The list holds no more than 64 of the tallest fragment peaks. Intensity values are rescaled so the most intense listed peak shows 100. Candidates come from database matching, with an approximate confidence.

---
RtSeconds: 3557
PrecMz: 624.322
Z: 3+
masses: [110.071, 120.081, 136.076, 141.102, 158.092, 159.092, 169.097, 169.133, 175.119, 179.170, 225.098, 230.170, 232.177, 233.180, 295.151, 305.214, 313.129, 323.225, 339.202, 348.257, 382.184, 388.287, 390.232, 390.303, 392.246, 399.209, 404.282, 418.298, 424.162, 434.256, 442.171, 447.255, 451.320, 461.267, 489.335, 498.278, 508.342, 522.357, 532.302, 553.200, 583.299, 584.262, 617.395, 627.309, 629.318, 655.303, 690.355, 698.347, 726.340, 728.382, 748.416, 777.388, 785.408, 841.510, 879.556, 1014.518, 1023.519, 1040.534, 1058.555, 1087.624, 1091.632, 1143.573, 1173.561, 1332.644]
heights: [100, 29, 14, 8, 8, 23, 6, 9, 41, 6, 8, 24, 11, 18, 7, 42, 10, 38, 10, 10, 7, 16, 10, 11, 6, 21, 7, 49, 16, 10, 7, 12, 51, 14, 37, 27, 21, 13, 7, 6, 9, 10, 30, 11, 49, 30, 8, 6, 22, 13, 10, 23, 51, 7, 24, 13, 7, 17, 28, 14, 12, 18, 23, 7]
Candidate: (tmtpro)-LAQEN(-nh3)GWGVMVSHR (confidence 70%)
Neutral mass: 1869.944 Da
Explained peaks: 175.12 -> y(1), 399.21 -> y(3), 498.28 -> y(4), 629.32 -> y(5), 728.38 -> y(6), 785.41 -> y(7), 418.30 -> b(1), 489.34 -> b(2), 617.40 -> b(3), 1143.57 -> b(8), 158.09 -> y(1)-NH3, 295.15 -> y(2)-NH3, 382.18 -> y(3)-NH3, 390.30 -> a(1), 225.10 -> internal-SH, 110.07 -> Imm-H, 159.09 -> Imm-W, 305.21 -> cleaved tag

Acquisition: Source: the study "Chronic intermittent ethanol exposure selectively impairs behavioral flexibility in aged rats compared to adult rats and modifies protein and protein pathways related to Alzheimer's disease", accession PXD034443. Origin (species): Rattus norvegicus. Sample conditions: material: hippocampus; time: aged (70 weeks old at start); tmt mix: ethanol gavage and water gavage rats; fraction: 8. The proteins underwent trypsin digestion. Instrument = Q Exactive HF.